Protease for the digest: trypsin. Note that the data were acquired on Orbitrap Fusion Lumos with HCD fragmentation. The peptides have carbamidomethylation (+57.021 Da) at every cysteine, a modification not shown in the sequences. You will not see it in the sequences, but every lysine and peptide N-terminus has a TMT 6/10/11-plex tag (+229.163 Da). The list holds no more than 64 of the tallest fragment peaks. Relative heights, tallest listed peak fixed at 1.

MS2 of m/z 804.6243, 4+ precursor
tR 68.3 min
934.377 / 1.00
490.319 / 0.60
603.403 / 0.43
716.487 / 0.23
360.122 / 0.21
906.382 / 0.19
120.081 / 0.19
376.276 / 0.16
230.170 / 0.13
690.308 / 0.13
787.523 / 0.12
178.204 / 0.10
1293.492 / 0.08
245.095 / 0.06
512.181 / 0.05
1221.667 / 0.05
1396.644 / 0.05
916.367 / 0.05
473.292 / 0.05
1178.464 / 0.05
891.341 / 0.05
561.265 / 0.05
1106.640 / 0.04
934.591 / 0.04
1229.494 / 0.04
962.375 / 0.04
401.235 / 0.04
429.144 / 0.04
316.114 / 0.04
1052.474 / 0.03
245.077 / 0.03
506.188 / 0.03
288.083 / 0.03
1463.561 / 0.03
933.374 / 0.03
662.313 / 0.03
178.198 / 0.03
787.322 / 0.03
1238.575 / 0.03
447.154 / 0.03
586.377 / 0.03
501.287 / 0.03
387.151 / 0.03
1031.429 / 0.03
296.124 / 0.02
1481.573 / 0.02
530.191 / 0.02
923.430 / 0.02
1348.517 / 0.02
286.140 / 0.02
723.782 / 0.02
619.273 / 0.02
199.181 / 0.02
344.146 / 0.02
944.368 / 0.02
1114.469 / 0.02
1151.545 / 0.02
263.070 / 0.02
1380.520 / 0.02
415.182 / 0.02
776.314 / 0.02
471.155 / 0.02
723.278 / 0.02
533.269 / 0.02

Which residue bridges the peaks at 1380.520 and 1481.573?
The difference is 101.053, which corresponds to threonine (T), residue mass 101.048.

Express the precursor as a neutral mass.
With 1.00728 as the proton mass, (m/z − 1.00728) × 4 = 3214.468 Da.

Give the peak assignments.
Imm-F = 120.08, intact tag = 230.17, internal ED = 245.08, internal PM[Oxidation] = 245.10, internal M[Oxidation]D = 263.07, internal DAV = 286.14, internal DGD = 288.08, internal EDA = 316.11, internal VED = 344.15, internal PM[Oxidation]D = 360.12, y1 = 376.28, internal VDGD = 387.15, b2 = 401.24, internal VEDA = 415.18, internal PM[Oxidation]DS = 447.15, y2-NH3 = 473.29, y2 = 490.32, a3 = 533.27, b3 = 561.27, y3-NH3 = 586.38, y3 = 603.40, a4 = 662.31, b4 = 690.31, y4 = 716.49, b5-H2O = 787.32, y5 = 787.52, a6 = 906.38, b6-H2O = 916.37, b6 = 934.38, y6 = 934.59, b7 = 1031.43, y8 = 1106.64, b8-CH4SO = 1114.47, b8 = 1178.46, y9 = 1221.67, b9-CH4SO = 1229.49, b9 = 1293.49, b10 = 1380.52, b11-H2O = 1463.56, b11 = 1481.57

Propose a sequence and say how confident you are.
GNCEDEPM[Oxidation]DSTVEDAVDGDFALINK
Match confidence: very strong, 99%
Not ruled out: -

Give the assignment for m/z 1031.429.
Ion b7 is the peak at m/z 1031.429: the first 7 residues (GNCEDEP), charge 1+.

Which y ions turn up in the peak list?
y1, y2, y3, y4, y5, y6, y8 and y9.

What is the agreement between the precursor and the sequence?
Theoretical m/z = 804.6245, thus error = -0.2 ppm.